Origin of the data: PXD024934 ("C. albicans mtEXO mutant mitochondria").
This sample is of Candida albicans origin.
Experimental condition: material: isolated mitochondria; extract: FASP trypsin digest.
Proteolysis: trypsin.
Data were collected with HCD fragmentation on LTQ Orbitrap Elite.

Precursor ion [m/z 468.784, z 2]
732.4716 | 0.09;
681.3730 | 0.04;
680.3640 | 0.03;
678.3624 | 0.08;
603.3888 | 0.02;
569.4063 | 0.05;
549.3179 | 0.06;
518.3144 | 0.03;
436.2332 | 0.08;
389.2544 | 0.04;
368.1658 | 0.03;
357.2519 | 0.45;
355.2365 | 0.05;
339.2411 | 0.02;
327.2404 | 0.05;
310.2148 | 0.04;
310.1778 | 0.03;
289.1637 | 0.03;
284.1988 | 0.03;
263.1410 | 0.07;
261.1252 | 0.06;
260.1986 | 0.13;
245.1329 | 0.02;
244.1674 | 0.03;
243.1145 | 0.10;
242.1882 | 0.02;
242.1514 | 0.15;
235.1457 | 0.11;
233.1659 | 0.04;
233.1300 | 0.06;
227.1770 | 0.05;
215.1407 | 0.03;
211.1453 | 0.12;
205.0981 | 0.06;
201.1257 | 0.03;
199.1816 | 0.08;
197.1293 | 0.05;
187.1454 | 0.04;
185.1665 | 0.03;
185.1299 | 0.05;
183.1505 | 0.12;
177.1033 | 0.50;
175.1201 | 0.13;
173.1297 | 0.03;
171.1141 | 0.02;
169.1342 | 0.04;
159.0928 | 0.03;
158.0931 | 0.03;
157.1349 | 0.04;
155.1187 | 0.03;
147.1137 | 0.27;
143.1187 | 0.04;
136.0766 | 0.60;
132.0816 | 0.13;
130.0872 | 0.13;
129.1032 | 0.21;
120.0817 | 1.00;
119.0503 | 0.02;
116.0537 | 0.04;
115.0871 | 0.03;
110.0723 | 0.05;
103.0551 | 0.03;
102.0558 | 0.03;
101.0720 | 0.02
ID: GFYVLPLK (95%)
Elemental formula: C48H73N9O10 | Matched intensity: 65% | Bond coverage: 5 of 7 | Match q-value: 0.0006 | From protein: Ribosomal RNA-processing protein 7 (CAALFM_C202710CA, Q5A0H6) | Neutral mass: 935.553 Da
Peak identities: 120.0817 (immonium F), 129.1032 (y1-H2O), 130.0872 (y1-NH3), 136.0766 (immonium Y), 147.1137 (y1), 177.1033 (a2), 183.1505 (internal-LP-CO), 205.0981 (b2), 211.1453 (internal-LP), 235.1457 (internal-YV-CO), 242.1882 (y2-H2O), 260.1986 (y2), 263.1410 (internal-YV), 310.2148 (internal-VLP), 339.2411 (y3-H2O), 357.2519 (y3), 368.1658 (b3), 569.4063 (y5), 732.4716 (y6)